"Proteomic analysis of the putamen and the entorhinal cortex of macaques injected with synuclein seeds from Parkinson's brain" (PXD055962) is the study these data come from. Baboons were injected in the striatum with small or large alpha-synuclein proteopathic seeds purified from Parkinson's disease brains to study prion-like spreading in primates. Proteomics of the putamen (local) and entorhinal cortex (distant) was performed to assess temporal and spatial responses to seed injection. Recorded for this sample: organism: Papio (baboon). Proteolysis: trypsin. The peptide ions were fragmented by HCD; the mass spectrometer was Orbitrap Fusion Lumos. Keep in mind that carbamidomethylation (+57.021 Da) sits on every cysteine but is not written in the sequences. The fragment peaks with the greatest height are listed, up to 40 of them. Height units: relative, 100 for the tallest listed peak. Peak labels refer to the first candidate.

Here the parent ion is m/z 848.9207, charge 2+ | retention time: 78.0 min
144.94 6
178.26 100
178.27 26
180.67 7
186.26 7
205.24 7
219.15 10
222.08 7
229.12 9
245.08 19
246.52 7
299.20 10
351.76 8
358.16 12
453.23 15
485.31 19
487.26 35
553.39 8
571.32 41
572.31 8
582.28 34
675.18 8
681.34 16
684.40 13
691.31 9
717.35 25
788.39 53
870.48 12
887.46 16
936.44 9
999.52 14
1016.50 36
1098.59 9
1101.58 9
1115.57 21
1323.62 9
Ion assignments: 788.39 -> y(8) | 1016.50 -> y(10) | 487.26 -> y(5) | 582.28 -> b(5) | 717.35 -> y(7) | 1115.57 -> y(11) | 681.34 -> b(6) | 887.46 -> y(9) | 453.23 -> b(4) | 358.16 -> internal LDE
Peptide candidates:
#1 (-17.03)-QLLDEVEVATEPAGSR (prob. 90%)
PTMs: cyclisation to pyroglutamate on the N-terminus; Chemical formula: C72H117N19O28; Precursor mass error: -2.8 ppm; Cleavages seen: 7 of 15; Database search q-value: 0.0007; Residues whose order the peaks leave open: Q1-D4, T10-E11, P12-R16